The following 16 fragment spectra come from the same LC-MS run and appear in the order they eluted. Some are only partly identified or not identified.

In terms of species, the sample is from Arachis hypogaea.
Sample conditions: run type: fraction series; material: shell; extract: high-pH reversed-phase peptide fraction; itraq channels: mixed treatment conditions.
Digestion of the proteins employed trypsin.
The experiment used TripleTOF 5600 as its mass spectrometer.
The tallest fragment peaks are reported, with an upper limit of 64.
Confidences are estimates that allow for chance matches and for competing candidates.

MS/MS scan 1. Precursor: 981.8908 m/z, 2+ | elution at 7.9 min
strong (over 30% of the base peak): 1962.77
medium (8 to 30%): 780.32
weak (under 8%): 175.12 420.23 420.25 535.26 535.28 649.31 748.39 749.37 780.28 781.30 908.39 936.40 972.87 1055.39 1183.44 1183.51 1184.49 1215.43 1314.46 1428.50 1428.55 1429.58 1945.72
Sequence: (itraq8)-DDNVC(cam)C(cam)N(deam)GC(cam)LC(cam)DR
P(correct): 95%
Mods: an iTRAQ 8-plex tag on the N-terminus, carbamidomethylation on C5, carbamidomethylation on C6, deamidation on N7, carbamidomethylation on C9 and carbamidomethylation on C11
Formula: C66[13C]7H119N24[15N]O30S4
Explained intensity: 83%
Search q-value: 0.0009
Order not fixed by the main ion series: C6-N7, G8-D12
Peak labels: 175.12 [y1 +R]; 780.32 [y6]; 1055.39 [y8 +C(cam)N(deam)]; 1314.46 [y10 +VC(cam)]; 1428.50 [y11 +N]; 420.25 [b1 +(itraq8)-D]; 535.26 [b2 +D]; 649.31 [b3 +N]; 748.39 [b4 +V]; 908.39 [b5 +C(cam)]; 972.87 [parent-H2O++]; 1962.77 [parent]

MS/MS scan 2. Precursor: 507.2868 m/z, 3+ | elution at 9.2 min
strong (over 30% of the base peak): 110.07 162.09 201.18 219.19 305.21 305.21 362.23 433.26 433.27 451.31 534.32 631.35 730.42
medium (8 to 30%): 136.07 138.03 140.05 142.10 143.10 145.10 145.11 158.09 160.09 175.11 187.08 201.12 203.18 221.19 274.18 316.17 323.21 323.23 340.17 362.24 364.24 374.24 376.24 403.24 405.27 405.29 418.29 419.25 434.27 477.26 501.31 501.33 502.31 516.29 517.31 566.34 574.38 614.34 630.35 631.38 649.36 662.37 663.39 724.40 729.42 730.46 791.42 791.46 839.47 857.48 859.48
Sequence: (itraq8)-GATQQVEVQ(deam)VR
P(correct): 70%
Not ruled out: (itraq8)-GATQ(deam)QVEVQVR (prob. 15%); (itraq8)-GATQQVEVQVR with an M+1 precursor (prob. 5%); (itraq8)-GATQQ(deam)VEVQVR (prob. 5%)
Peak labels (first sequence): 274.18 [y2 +VR]; 403.24 [y3 +Q(deam)]; 631.35 [y5 +EV]; 316.17 [y5++]; 730.42 [y6 +V]; 362.23 [b1 +(itraq8)-G]; 433.27 [b2 +A]; 534.32 [b3 +T]; 662.37 [b4 +Q]; 158.09 [y1-NH3]

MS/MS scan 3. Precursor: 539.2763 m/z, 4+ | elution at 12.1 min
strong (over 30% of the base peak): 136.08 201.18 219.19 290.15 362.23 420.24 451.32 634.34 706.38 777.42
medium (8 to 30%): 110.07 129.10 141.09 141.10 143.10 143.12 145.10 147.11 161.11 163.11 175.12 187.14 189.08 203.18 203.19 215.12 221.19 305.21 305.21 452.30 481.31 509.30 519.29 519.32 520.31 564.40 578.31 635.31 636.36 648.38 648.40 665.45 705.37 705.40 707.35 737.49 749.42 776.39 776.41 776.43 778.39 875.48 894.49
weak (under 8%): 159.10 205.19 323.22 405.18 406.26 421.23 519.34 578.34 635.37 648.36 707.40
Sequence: (itraq8)-GFSSEGYIDGK(itraq8)N(deam)DR
P(correct): 30%
Not ruled out: none of these (prob. 70%)
Peak labels: 175.12 [y1 +R]; 290.15 [y2 +D]; 405.18 [y3 +N(deam)]; 894.49 [y5 +GK(itraq8)]; 362.23 [b1 +(itraq8)-G]; 509.30 [b2 +F]; 875.48 [b11++]; 634.34 [y8-H2O++]; 481.31 [a2]; 136.08 [imm(Y)]; 305.21 [whole tag]

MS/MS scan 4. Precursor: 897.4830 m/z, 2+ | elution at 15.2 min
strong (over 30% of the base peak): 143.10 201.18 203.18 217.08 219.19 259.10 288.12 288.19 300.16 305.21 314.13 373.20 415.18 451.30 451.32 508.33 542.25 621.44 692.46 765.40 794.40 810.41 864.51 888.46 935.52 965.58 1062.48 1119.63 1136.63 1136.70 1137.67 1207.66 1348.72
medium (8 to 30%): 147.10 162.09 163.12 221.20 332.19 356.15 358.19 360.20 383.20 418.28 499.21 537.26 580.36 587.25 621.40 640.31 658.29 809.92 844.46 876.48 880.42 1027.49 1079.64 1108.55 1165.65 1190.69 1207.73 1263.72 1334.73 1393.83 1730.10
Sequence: TDALDAAGNTTAAIGK(itraq8)
P(correct): 85%
Not ruled out: none of these (prob. 15%)
Mods: an iTRAQ 8-plex tag on K16
Formula: C68[13C]7H128N21[15N]O28
Explained intensity: 28%
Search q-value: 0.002
Order not fixed by the main ion series: T1-D2, L4-A6, T10-A12, A13-I14
Peak labels: 451.32 [y1 +K(itraq8)]; 508.33 [y2 +G]; 692.46 [y4 +AI]; 965.58 [y7 +TTA]; 1079.64 [y8 +N]; 1136.63 [y9 +G]; 217.08 [b2 +TD]; 288.12 [b3 +A]; 587.25 [b6 +LDA]; 1119.63 [y9-NH3]; 1190.69 [y10-NH3]; 888.46 [parent-H2O++]; 305.21 [whole tag]

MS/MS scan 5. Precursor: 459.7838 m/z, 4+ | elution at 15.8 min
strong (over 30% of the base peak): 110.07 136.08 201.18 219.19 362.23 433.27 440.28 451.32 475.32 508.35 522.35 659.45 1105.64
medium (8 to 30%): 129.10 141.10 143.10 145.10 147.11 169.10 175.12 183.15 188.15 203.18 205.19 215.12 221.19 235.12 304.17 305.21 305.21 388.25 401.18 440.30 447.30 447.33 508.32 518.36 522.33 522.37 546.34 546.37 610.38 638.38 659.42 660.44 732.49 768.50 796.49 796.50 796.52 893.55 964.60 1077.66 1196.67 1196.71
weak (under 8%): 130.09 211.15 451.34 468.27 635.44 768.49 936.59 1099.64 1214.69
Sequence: (itraq8)-QILHPAYSLGK(itraq8) with an M+1 precursor
P(correct): 99%
Mods: an iTRAQ 8-plex tag on the N-terminus and an iTRAQ 8-plex tag on K11
Formula: C71[13C]14H139N21[15N]2O21
Explained intensity: 31%
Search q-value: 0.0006
Order not fixed by the main ion series: Y7-S8
Peak labels: 451.32 [y1 +K(itraq8)]; 508.35 [y2 +G]; 433.27 [b1 +(itraq8)-Q]; 546.37 [b2 +I]; 659.45 [b3 +L]; 796.50 [b4 +H]; 893.55 [b5 +P]; 964.60 [b6 +A]; 1214.69 [b8 +YS]; 1196.67 [b8-H2O]; 518.36 [a2]; 768.50 [a4]; 110.07 [imm(H)]; 136.08 [imm(Y)]; 305.21 [whole tag]

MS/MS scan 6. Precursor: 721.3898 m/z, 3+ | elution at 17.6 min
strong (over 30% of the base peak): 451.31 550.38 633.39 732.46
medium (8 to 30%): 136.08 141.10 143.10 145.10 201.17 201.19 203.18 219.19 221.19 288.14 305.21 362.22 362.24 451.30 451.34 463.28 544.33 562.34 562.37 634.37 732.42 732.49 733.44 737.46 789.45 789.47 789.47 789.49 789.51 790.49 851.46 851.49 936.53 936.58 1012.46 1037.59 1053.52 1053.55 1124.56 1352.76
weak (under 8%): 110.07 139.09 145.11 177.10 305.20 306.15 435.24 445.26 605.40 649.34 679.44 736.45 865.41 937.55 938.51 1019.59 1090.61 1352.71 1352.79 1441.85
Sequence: no peptide assigned

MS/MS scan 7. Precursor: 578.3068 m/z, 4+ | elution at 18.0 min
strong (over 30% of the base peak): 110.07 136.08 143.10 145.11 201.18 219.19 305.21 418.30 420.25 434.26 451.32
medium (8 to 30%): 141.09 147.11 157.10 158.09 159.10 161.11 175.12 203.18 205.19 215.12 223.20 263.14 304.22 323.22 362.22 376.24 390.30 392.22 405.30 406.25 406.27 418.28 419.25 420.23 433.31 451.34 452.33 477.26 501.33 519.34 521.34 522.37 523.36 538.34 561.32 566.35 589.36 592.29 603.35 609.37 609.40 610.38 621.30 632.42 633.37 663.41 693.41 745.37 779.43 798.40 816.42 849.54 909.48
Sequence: (itraq8)-N(deam)GPGNALTNLDSSTPDK(itraq8)
P(correct): 85%
Not ruled out: none of these (prob. 15%)
Mods: an iTRAQ 8-plex tag on the N-terminus, deamidation on N1 and an iTRAQ 8-plex tag on K17
Formula: C83[13C]14H160N26[15N]2O36
Explained intensity: 17%
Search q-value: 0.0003
Taxon: Arachis hypogaea
Order not fixed by the main ion series: P3-N5, L7-T14
Peak labels: 451.32 [y1 +K(itraq8)]; 566.35 [y2 +D]; 663.41 [y3 +P]; 420.25 [b1 +(itraq8)-N(deam)]; 477.26 [b2 +G]; 745.37 [b5 +PGN]; 816.42 [b6 +A]; 433.31 [y1-H2O]; 798.40 [b6-H2O]

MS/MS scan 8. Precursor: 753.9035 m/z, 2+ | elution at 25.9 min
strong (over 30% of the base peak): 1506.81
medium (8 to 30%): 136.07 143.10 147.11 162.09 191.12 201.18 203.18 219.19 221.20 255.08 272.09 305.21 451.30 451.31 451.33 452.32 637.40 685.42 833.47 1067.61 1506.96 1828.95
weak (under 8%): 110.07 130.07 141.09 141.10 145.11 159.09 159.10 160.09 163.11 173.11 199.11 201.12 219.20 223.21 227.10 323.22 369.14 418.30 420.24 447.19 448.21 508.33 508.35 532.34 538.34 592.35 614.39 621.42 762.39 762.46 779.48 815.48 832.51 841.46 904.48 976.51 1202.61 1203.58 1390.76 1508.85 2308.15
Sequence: (itraq8)-DADDTFSK(itraq8)
P(correct): 15%
Not ruled out: (itraq8)-NILADIN(deam)EGSR (prob. 15%); (itraq8)-N(deam)ILADINEGSR (prob. 10%); none of these (prob. 60%)
Peak labels (first sequence): 451.31 [y1 +K(itraq8)]; 538.34 [y2 +S]; 685.42 [y3 +F]; 420.24 [b1 +(itraq8)-D]; 305.21 [whole tag]

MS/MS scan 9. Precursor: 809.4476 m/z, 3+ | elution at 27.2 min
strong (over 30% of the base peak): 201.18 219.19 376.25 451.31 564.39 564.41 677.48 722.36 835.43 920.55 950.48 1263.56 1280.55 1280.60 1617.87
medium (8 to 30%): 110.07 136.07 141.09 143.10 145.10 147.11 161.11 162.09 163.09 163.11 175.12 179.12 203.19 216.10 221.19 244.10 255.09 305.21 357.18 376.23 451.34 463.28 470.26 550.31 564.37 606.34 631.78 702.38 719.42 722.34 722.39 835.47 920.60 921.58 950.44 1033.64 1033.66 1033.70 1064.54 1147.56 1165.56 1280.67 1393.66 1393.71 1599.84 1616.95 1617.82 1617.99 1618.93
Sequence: (itraq8)-ASSGDLDNTDIIN(deam)QILK(itraq8)
P(correct): 70%
Not ruled out: (itraq8)-ASSGDLDNTDIINQ(deam)ILK(itraq8) (prob. 25%)
Peak labels (first sequence): 451.31 [y1 +K(itraq8)]; 564.41 [y2 +L]; 677.48 [y3 +I]; 1033.66 [y6 +IN(deam)Q]; 376.25 [b1 +(itraq8)-A]; 463.28 [b2 +S]; 550.31 [b3 +S]; 722.36 [b5 +GD]; 950.48 [b7 +LD]; 1165.56 [b9 +NT]; 1280.60 [b10 +D]; 1393.66 [b11 +I]; 1147.56 [b9-H2O]; 1263.56 [b10-NH3]; 357.18 [internal-IN(deam)Q]; 470.26 [internal-IIN(deam)Q]

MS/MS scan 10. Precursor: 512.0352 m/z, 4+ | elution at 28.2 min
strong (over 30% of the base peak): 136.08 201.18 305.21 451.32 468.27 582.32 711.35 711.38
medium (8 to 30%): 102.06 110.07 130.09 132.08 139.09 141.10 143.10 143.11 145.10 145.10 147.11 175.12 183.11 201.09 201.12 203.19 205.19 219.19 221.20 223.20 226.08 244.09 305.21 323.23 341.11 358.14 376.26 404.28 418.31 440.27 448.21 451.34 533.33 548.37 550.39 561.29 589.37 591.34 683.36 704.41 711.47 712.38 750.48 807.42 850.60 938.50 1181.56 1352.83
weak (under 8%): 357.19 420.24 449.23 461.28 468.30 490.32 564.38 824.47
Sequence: (itraq8)-YNELNQDLAEVK(itraq8) with an M+1 precursor
P(correct): 98%
Mods: an iTRAQ 8-plex tag on the N-terminus and an iTRAQ 8-plex tag on K12
Formula: C76[13C]14H146N22[15N]2O29
Explained intensity: 36%
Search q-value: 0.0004
Order not fixed by the main ion series: L4-N5, Q6-D7, A9-E10
Peak labels: 451.32 [y1 +K(itraq8)]; 550.39 [y2 +V]; 750.48 [y4 +AE]; 468.27 [b1 +(itraq8)-Y]; 582.32 [b2 +N]; 711.35 [b3 +E]; 938.50 [b5 +LN]; 1181.56 [b7 +QD]; 807.42 [b4-NH3]; 440.27 [a1]; 683.36 [a3]; 102.06 [imm(E)]; 136.08 [imm(Y)]; 305.21 [whole tag]

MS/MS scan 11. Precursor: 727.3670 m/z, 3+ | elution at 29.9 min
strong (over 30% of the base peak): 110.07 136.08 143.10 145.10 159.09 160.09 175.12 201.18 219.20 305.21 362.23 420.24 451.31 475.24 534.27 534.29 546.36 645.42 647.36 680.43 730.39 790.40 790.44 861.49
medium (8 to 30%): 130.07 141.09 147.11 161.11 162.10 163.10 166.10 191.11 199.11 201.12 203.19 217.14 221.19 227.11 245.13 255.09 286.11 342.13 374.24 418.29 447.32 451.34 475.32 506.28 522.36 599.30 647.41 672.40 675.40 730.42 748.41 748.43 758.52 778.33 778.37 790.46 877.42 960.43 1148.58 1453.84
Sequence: (itraq8)-GLAEDIEN(deam)GVVSTDWNR
P(correct): 80%
Not ruled out: (itraq8)-GLAEDIENGVVSTDWNR with an M+1 precursor (prob. 10%)
Taxon: Arachis hypogaea
Peak labels (first sequence): 175.12 [y1 +R]; 475.24 [y3 +WN]; 877.42 [y7]; 362.23 [b1 +(itraq8)-G]; 475.32 [b2 +L]; 546.36 [b3 +A]; 675.40 [b4 +E]; 790.44 [b5 +D]; 447.32 [a2]; 159.09 [imm(W)]; 305.21 [whole tag]

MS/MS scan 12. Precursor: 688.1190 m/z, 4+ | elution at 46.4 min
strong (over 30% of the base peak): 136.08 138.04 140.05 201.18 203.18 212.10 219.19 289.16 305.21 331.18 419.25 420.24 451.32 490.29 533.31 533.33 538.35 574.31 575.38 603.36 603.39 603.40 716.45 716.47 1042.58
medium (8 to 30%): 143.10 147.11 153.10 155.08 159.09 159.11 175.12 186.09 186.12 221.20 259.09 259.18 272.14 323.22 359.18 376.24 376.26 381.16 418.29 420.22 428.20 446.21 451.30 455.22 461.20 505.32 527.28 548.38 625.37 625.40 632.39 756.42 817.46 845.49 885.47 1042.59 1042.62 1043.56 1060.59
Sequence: (itraq8)-AGGIIEQSFLPGGFSVEMSSK(itraq8)
P(correct): 90%
Mods: an iTRAQ 8-plex tag on the N-terminus and an iTRAQ 8-plex tag on K21
Formula: C109[13C]14H197N29[15N]2O37S
Explained intensity: 28%
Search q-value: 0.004
Order not fixed by the main ion series: A1-G3, Q7-S8, F9-V16, M18-S19
Peak labels: 451.32 [y1 +K(itraq8)]; 538.35 [y2 +S]; 756.42 [y4 +MS]; 885.47 [y5 +E]; 490.29 [b3 +(itraq8)-AGG]; 603.39 [b4 +I]; 716.47 [b5 +I]; 845.49 [b6 +E]; 1060.59 [b8 +QS]; 527.28 [y7-H2O++]; 1042.59 [b8-H2O]; 1043.56 [b8-NH3]; 575.38 [a4]; 212.10 [internal-PGG]; 446.21 [internal-PGGFS]; 305.21 [whole tag]

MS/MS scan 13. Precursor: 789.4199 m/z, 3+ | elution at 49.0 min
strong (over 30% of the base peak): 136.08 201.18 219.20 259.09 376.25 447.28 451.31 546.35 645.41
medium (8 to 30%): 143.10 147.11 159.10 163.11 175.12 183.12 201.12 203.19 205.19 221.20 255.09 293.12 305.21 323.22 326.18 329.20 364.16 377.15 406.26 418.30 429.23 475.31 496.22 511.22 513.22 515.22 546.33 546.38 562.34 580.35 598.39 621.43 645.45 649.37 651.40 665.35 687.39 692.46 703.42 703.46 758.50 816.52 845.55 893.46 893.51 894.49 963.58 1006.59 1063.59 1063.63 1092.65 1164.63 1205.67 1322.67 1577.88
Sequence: (itraq8)-ALGVDEDM(ox)AHTSIRFGIGR with an M+1 precursor
P(correct): 25%
Not ruled out: none of these (prob. 75%)
Peak labels: 175.12 [y1 +R]; 1006.59 [y9]; 376.25 [b1 +(itraq8)-A]; 546.35 [b3 +LG]; 645.41 [b4 +V]

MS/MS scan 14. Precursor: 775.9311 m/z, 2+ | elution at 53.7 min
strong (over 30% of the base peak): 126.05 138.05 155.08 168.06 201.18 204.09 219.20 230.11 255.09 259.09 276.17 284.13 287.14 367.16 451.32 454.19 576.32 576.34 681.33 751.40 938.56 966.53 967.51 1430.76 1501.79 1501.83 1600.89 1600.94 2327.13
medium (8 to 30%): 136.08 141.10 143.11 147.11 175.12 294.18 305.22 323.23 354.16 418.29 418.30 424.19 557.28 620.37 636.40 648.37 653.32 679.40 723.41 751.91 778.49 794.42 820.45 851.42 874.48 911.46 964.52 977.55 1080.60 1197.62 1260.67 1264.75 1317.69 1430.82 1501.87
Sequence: (itraq8)-AAEPFFLLAGPN
P(correct): 65%
Not ruled out: none of these (prob. 35%)
Peak labels: 230.11 [y2 +PN]; 287.14 [y3 +G]; 576.32 [b3 +(itraq8)-AAE]; 820.45 [b5 +PF]; 967.51 [b6 +F]; 1080.60 [b7 +L]; 1264.75 [b9 +LA]

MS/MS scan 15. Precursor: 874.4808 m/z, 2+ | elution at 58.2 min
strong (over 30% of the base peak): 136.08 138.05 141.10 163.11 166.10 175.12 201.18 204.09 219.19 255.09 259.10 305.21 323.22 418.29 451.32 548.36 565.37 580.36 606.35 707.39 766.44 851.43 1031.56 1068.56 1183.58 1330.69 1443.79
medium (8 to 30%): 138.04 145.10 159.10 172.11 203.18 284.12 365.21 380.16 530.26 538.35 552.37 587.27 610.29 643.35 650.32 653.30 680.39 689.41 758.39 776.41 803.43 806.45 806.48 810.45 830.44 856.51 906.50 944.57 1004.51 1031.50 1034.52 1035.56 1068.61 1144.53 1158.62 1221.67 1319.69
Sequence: (itraq8)-IFN(deam)YIEDFLIR
P(correct): 98%
Mods: an iTRAQ 8-plex tag on the N-terminus and deamidation on N3
Formula: C77[13C]7H126N17[15N]O22
Explained intensity: 18%
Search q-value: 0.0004
Order not fixed by the main ion series: Y4-D7, F8-I10
Peak labels: 175.12 [y1 +R]; 548.36 [y4 +FLI]; 1068.56 [y8]; 1183.58 [y9 +N(deam)]; 1330.69 [y10 +F]; 565.37 [b2 +(itraq8)-IF]; 680.39 [b3 +N(deam)]; 136.08 [imm(Y)]; 305.21 [whole tag]

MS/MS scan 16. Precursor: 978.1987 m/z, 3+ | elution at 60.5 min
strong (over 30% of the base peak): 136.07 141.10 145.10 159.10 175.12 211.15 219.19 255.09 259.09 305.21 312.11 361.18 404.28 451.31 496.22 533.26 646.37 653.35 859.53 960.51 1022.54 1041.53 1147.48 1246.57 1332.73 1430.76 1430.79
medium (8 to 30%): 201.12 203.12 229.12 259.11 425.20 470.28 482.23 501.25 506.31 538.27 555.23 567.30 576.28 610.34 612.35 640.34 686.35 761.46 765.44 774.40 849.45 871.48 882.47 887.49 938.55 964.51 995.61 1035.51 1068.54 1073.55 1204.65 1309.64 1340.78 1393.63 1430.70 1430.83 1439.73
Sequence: (itraq8)-ETMFDLVGEILGLMDALN(deam)ITK(itraq8)
P(correct): 30%
Not ruled out: (itraq8)-ETMFDLVGEILGLMDALNITK(itraq8) with an M+1 precursor (prob. 10%); (itraq8)-PTGPANLPHDVWTLIAGRTAAQSVR (prob. 10%); none of these (prob. 50%)
Peak labels (first sequence): 451.31 [y1 +K(itraq8)]; 1041.53 [b6]; 1439.73 [b10]; 305.21 [whole tag]